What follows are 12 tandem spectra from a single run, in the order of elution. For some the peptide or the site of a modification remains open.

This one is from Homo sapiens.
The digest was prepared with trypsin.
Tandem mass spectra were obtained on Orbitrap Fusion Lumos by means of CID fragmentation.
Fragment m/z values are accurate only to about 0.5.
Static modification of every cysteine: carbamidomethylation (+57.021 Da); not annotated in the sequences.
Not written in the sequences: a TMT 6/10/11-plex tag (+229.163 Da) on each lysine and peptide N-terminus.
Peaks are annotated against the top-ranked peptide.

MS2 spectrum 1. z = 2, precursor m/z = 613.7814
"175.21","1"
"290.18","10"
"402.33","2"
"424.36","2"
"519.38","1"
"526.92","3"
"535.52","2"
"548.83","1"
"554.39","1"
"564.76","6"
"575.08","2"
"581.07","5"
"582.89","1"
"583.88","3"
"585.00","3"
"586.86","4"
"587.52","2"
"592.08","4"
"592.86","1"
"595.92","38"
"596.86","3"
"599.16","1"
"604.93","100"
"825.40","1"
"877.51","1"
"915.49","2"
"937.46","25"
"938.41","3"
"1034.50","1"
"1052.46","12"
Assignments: 290.18 [y2], 402.33 [y7^2+], 937.46 [b7], 1052.46 [b8], 1034.50 [b8-H2O], 604.93 [parent-H2O^2+], 938.41 [b7 isotope]
Rank 1: GDNNAVDDR and a sodium ion in place of a proton (+21.982 Da), position not fixed by the fragments
Posterior probability: 0.90

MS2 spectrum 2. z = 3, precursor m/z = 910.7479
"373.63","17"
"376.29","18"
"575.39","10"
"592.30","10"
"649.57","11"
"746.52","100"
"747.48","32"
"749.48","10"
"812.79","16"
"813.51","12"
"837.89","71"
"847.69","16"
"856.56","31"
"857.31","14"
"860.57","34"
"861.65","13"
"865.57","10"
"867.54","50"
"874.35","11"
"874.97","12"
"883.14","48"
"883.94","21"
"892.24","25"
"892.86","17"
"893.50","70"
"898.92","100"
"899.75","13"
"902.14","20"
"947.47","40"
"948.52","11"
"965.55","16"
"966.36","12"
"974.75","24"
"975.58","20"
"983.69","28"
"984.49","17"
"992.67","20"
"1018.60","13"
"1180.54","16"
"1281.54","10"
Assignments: 376.29 [y1], 592.30 [y3], 649.57 [y4], 746.52 [y5], 860.57 [y6], 1018.60 [y8], 883.14 [y15^2+], 749.48 [b5], 965.55 [b7], 1180.54 [b9], 1281.54 [b10], 812.79 [b13^2+], 856.56 [b14^2+], 892.24 [b15^2+], 992.67 [b17^2+], 983.69 [b17-H2O^2+], 575.39 [b3 or y3-NH3], 947.47 [y7 or y16^2+], 747.48 [y5 isotope], 861.65 [y6 isotope], 966.36 [b7 isotope]
Rank 1: DTESSSENTTDNNSASNPGSEK via the M+1 peak
Posterior probability: 0.60
Alternatives: DTESSSENTTDN[+0.9840]NSASNPGSEK (prob. 0.15); DTESSSENTTDNN[+0.9840]SASNPGSEK (prob. 0.10); none of these (prob. 0.15)

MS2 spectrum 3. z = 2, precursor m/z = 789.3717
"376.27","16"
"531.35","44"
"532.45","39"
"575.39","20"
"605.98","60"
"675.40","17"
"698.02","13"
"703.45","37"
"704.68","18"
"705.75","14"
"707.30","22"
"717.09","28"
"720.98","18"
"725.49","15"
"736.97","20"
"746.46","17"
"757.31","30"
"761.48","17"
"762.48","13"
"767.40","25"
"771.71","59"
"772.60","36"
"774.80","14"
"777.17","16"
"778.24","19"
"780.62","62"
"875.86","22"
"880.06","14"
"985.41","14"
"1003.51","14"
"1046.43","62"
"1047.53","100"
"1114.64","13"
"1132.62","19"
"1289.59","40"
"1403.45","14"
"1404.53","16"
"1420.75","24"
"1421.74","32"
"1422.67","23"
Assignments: 778.24 [y6], 1003.51 [y8], 1132.62 [y9], 575.39 [b3], 703.45 [b4], 1046.43 [b7], 761.48 [y6-NH3], 1114.64 [y9-H2O], 675.40 [a4], 780.62 [parent-H2O^2+]
Rank 1: SEEQPMDLEN[+0.9840]R
Posterior probability: 0.45
Alternatives: SEEQ[+0.9840]PMDLENR (prob. 0.05); none of these (prob. 0.50)

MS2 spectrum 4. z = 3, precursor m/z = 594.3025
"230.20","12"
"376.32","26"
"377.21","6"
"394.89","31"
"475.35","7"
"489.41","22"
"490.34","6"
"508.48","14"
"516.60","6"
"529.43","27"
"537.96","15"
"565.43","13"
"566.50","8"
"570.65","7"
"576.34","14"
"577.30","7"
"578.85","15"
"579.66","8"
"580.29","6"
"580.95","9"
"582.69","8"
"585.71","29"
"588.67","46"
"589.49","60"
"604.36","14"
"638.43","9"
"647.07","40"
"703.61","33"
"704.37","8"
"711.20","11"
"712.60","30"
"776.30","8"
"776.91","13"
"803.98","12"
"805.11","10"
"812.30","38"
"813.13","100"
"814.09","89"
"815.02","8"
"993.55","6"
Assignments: no ion series assigned
Rank 1: none found

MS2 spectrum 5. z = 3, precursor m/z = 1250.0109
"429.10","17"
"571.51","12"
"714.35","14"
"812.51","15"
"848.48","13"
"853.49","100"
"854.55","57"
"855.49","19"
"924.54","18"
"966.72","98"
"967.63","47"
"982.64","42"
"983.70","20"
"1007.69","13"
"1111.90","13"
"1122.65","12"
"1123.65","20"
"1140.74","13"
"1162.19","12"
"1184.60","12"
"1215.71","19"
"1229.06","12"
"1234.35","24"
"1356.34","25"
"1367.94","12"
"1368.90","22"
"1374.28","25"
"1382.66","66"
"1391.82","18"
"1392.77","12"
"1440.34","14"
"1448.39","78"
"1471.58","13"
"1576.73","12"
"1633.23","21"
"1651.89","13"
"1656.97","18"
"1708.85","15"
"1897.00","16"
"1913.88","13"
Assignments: 853.49 [y8], 966.72 [y9], 1651.89 [y16], 1708.85 [y17], 812.51 [b6], 982.64 [b8], 1140.74 [b10], 1367.94 [b12], 1391.82 [b28^2+], 1448.39 [b29^2+], 1633.23 [b33^2+], 1122.65 [b10-H2O], 1123.65 [b10-NH3], 1382.66 [b28-H2O^2+], 854.55 [y8 isotope], 967.63 [y9 isotope]
Rank 1: AQAALQAVSAVQSGSLALSGGPSN[+0.9840]EGTVLPGQSPVLR
Posterior probability: 0.65
Alternatives: AQAALQAVSAVQ[+0.9840]SGSLALSGGPSNEGTVLPGQSPVLR (prob. 0.05); none of these (prob. 0.30)

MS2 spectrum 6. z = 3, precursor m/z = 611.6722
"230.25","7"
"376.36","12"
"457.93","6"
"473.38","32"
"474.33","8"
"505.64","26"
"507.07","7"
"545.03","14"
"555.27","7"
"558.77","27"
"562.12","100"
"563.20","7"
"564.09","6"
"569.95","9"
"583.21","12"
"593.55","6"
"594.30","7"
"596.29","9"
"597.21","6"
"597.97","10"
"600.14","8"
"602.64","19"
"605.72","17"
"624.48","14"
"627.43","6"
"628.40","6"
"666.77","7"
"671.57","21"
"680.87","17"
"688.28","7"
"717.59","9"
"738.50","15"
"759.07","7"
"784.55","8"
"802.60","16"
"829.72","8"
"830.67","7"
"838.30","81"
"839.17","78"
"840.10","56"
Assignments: 376.36 [y1], 473.38 [y2], 717.59 [y4], 505.64 [y7^2+], 759.07 [y11^2+], 558.77 [b8^2+], 624.48 [b9^2+], 680.87 [b10^2+], 605.72 [parent-H2O^3+], 474.33 [y2 isotope]
Rank 1: SVMLYAAEMIPK with a sodium ion in place of a proton (+21.982 Da); the site is not settled
Posterior probability: 0.40
Alternatives: none of these (prob. 0.60)

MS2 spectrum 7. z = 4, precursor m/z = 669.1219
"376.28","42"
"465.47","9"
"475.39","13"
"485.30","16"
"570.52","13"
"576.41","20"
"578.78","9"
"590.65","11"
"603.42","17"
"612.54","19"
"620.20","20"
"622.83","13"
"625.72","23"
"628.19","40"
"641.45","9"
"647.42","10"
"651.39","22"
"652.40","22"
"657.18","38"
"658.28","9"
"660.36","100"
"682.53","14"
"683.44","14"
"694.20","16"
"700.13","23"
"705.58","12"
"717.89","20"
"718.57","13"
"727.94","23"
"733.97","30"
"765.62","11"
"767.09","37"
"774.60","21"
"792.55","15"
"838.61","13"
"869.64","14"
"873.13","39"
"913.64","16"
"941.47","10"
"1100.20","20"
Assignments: 376.28 [y1], 475.39 [y2], 576.41 [y3], 705.58 [y4], 792.55 [y5], 465.47 [y6^2+], 682.53 [y10^2+], 717.89 [y11^2+], 774.60 [y12^2+], 838.61 [y13^2+], 485.30 [b3], 683.44 [b5], 869.64 [b6], 873.13 [b14^2+], 941.47 [b15^2+], 1100.20 [b18^2+], 765.62 [y12-H2O^2+]
Rank 1: ALAPTWEQLALGLEHSETVK with a sodium ion in place of a proton (+21.982 Da); the site is not settled
Posterior probability: 0.90

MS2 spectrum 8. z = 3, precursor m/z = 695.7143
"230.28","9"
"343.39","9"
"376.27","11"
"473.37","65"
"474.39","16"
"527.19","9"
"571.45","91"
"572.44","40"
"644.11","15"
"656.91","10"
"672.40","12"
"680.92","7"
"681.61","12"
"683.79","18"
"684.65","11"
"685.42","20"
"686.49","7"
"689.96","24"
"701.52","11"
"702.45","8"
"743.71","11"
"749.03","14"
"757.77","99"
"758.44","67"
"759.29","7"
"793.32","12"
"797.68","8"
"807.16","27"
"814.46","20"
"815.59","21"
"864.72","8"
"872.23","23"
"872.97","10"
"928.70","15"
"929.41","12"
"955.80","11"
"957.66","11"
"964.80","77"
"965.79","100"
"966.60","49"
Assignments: no ion series assigned
Rank 1: unassigned

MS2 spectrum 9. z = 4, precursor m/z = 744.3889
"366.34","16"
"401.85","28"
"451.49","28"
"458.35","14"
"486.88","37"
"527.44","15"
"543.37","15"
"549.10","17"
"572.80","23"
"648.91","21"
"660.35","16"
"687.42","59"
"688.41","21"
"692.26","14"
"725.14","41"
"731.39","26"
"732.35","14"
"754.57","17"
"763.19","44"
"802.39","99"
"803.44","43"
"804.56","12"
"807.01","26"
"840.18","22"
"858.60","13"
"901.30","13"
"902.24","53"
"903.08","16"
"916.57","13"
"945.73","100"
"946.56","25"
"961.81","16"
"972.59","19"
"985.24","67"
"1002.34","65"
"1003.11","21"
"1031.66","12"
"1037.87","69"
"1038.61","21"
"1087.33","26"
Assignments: 458.35 [y4], 688.41 [y6], 803.44 [y7], 916.57 [y8], 1031.66 [y9], 858.60 [y15^2+], 572.80 [y15^3+], 902.24 [y16^2+], 945.73 [y17^2+], 1002.34 [y18^2+], 1037.87 [y19^2+], 692.26 [y19^3+], 1087.33 [y20^2+], 725.14 [y20^3+], 660.35 [b4], 731.39 [b5], 366.34 [b5^2+], 802.39 [b6], 486.88 [b8^2+], 972.59 [b8 or b17^2+], 732.35 [b5 isotope], 804.56 [y7 isotope]
Rank 1: DDEAAAVALSSLIHALDDLDMVAIVR plus a sodium ion in place of a proton (+21.982 Da), site not determined
Posterior probability: 0.90

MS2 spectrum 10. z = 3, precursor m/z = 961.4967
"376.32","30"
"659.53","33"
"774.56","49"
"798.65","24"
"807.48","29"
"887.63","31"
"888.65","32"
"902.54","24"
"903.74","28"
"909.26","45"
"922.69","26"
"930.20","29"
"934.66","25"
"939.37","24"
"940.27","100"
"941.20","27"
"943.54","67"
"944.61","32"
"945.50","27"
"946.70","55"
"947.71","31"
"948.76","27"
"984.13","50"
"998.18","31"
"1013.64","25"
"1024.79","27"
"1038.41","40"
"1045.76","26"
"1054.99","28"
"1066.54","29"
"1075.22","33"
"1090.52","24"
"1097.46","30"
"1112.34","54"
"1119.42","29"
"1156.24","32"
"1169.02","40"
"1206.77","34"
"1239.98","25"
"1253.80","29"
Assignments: 376.32 [y1], 659.53 [y4], 774.56 [y5], 887.63 [y6], 1024.79 [y7], 902.54 [y14^2+], 1038.41 [y17^2+], 807.48 [b5], 930.20 [b15^2+], 1054.99 [b17^2+], 1112.34 [b18^2+], 1169.02 [b19^2+]
Rank 1: NNFSDTGNFGFGIQ[+0.9840]EHIDLGIK
Posterior probability: 0.50
Alternatives: NNFSDTGN[+0.9840]FGFGIQEHIDLGIK (prob. 0.10); none of these (prob. 0.40)

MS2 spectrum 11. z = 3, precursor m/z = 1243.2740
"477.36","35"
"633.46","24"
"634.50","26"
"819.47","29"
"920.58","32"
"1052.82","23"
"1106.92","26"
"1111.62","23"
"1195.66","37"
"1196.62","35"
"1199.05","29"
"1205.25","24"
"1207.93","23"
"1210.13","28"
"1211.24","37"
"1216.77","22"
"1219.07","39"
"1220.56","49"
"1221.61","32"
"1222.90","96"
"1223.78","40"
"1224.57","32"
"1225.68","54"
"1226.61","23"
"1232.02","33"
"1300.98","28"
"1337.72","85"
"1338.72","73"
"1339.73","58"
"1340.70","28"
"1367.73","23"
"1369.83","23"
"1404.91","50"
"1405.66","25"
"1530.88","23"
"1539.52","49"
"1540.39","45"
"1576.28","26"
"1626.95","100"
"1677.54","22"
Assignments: 477.36 [y2], 633.46 [y4], 819.47 [y5], 920.58 [y6], 1220.56 [y9], 1367.73 [y10], 1195.66 [y19^2+], 1626.95 [y26^2+], 1677.54 [y27^2+], 1111.62 [b8], 1337.72 [b10], 1576.28 [b26^2+], 1106.92 [b18-H2O^2+], 1221.61 [y9 isotope], 1338.72 [b10 isotope]
Rank 1: SGTIFDNFLITNDEAYAEEFGNETWGVTK via the M+1 peak
Posterior probability: 0.40
Alternatives: SGTIFDNFLITN[+0.9840]DEAYAEEFGNETWGVTK (prob. 0.20); SGTIFDN[+0.9840]FLITNDEAYAEEFGNETWGVTK (prob. 0.15); none of these (prob. 0.25)

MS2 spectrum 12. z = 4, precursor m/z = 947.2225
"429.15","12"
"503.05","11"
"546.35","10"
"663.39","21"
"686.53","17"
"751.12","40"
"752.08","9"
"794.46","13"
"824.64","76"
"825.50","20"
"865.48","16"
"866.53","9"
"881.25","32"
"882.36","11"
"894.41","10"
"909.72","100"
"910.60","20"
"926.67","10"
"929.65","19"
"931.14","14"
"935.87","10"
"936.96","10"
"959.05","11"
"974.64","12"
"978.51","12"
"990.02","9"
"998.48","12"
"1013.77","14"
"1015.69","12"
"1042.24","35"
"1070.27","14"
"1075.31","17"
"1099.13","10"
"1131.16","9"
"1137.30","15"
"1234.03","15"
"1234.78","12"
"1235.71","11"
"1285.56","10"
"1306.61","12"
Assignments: 686.53 [y10^2+], 751.12 [y11^2+], 824.64 [y12^2+], 881.25 [y13^2+], 909.72 [y14^2+], 959.05 [y15^2+], 935.87 [b15^2+], 1013.77 [b17^2+], 1070.27 [b18^2+], 926.67 [b15-H2O^2+], 546.35 [a4], 1015.69 [y16^2+ or b8-H2O]
Rank 1: SSAVM[+15.9949]ALQEACEAYLVGLFEDTNLCAIHAK
Posterior probability: 0.85
Alternatives: none of these (prob. 0.15)
Modified residues: oxidation on M5
Calculated monoisotopic mass: 3784.8880 Da
Cleavages seen: 6 of 29